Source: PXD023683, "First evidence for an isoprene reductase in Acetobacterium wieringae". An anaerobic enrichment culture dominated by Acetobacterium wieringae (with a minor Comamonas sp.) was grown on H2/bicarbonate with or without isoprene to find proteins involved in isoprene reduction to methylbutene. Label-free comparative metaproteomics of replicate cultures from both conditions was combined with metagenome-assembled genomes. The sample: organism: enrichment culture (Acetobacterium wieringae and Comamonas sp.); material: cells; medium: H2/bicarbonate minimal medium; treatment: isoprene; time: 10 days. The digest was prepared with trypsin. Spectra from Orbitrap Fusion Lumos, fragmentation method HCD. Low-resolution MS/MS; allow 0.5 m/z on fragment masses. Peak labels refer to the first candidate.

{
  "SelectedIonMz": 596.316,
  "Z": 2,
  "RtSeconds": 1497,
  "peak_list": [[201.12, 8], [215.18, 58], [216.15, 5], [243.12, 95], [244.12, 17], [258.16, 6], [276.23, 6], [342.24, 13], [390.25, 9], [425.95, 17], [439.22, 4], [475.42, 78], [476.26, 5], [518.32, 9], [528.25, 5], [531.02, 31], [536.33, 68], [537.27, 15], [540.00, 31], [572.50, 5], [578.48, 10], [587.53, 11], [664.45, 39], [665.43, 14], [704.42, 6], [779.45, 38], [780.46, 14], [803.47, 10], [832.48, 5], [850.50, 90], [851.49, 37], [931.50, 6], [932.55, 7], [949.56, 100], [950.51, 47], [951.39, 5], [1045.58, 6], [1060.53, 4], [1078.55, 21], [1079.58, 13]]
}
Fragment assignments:
  949.56 y8
  243.12 b2
  850.50 y7
  475.42 y8^2
  536.33 y4
  215.18 a2
  950.51 y8 isotope
  664.45 y5
  779.45 y6
  851.49 y7 isotope
  540.00 y9^2
  1078.55 y9
  425.95 y7^2
  537.27 y4 isotope
  780.46 y6 isotope
  665.43 y5 isotope
  1079.58 y9 isotope
  342.24 b3
  587.53 parent-H2O^2
  390.25 y6^2
  518.32 y4-H2O
  932.55 y8-NH3
  931.50 y8-H2O
  276.23 y2
  258.16 y2-H2O
  1045.58 b9
  832.48 y7-H2O
  528.25 b5
  1060.53 y9-H2O
  439.22 y3
Top hit: LEVADKPYEK
Estimated probability: 0.99
Share of listed intensity explained: 89% | Backbone bonds with an ion: 9 of 9 | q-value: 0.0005